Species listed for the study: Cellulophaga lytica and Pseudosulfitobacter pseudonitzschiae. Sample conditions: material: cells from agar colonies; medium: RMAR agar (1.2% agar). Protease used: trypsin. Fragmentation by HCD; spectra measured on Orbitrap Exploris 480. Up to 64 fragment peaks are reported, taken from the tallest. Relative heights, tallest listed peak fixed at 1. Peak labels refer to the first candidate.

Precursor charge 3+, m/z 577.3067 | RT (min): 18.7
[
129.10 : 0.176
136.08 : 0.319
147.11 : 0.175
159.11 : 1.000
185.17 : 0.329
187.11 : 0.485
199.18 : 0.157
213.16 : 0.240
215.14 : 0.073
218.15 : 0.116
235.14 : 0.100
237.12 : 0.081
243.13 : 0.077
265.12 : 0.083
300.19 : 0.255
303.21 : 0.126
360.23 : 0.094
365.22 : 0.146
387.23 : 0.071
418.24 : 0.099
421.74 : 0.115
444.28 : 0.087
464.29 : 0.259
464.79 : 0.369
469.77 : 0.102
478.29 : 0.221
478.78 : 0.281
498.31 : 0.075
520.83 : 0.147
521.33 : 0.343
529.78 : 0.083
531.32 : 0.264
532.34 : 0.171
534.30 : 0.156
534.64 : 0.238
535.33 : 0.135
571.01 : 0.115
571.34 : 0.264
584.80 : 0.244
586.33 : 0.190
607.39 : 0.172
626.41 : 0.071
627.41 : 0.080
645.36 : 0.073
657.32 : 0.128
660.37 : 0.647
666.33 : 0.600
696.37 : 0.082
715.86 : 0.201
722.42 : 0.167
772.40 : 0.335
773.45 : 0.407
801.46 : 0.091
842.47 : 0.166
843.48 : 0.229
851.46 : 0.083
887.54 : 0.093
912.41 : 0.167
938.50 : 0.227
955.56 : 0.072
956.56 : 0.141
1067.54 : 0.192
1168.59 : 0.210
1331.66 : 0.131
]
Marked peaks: 159.11 = a2 | 666.33 = y11++ | 187.11 = b2 | 772.40 = y13++ | 136.08 = immonium Y | 300.19 = b3 | 584.80 = y10++ | 938.50 = y8 | 1168.59 = y10 | 715.86 = y12++ | 1067.54 = y9 | 129.10 = y1-H2O | 147.11 = y1 | 607.39 = y5 | 722.42 = y6 | 1331.66 = y11 | 657.32 = y11-H2O++ | 851.46 = y7 | 645.36 = b6-H2O
Sequence: SVLVYTESEN(deam)GKFKK
Confidence in the match: very high
Modifications: deamidation on N10 | Elemental formula: C78H124N18O26 | Calculated mass: 1728.8934 Da | Matched intensity: 40% | Source protein: Electron transfer flavoprotein alpha subunit (Celly_1954, F0RD75) | Position in protein: 2-16 | Protein's organism: Cellulophaga lytica | Neutral mass: 1728.898 Da | Order not fixed by the main ion series: S1-V2, G11-K14